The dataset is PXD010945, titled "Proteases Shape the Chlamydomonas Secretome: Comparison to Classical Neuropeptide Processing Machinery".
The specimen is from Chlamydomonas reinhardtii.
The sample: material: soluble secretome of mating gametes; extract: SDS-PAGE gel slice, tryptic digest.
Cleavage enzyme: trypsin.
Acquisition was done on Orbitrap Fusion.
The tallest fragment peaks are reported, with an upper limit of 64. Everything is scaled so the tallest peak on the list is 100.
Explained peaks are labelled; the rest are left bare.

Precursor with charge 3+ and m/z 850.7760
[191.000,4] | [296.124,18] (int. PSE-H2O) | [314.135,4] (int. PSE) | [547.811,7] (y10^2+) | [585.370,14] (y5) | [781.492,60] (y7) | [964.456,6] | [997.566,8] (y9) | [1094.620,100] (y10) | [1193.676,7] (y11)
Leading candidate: FDTAEAVFTFVEVPSEPVPSLLR [uncertain, 60%] or none of these [uncertain, 40%]
Observed mass: 2549.306 Da